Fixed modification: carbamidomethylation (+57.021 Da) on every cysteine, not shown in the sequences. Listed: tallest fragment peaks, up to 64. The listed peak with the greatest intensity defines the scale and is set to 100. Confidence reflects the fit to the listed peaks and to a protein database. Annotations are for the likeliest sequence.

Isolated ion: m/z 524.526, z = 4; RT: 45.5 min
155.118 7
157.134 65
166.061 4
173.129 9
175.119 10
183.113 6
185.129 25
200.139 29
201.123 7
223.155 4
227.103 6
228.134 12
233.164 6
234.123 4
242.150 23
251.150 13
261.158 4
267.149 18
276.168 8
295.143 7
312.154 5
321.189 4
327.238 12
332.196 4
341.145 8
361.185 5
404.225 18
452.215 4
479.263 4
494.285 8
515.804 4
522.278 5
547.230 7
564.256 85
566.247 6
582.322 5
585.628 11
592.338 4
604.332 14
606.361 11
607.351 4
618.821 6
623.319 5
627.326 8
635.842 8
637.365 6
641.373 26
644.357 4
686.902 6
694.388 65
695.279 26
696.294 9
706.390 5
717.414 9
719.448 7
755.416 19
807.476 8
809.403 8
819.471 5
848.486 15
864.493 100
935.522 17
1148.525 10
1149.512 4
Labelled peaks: 175.119 y1 | 276.168 y2 | 404.225 y3 | 564.256 y4 | 1148.525 y9 | 809.403 y13^2 | 585.628 y14^3 | 623.319 y15^3 | 228.134 b2 | 706.390 b6 | 819.471 b7 | 644.357 b11^2 | 547.230 y4-17 | 566.247 y9-17^2 | 635.842 b11-17^2 | 200.139 a2 | 341.145 int(PEN) | 479.263 int(IHLD)
Putative peptide: NIIHLDIKPENIMCQTR
Confidence in the match: high
Formula: C89H151N27O27S2
Calculated monoisotopic mass: 2094.0714 Da
Matched intensity: 28%
Cleavages seen: 11 of 16
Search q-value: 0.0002
Measured neutral mass: 2094.075 Da
Probably co-isolated: AIGIGSYLVR (2+, m/z 524.81): 185.129 b2 | 242.150 b3 | 637.365 y5 | 694.388 y6 | 807.476 y7 | 864.493 y8

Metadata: The sample was prepared from Psylliodes chrysocephalus. The peptides come from proteins digested with trypsin. MS instrument: Q Exactive | fragmentation: HCD.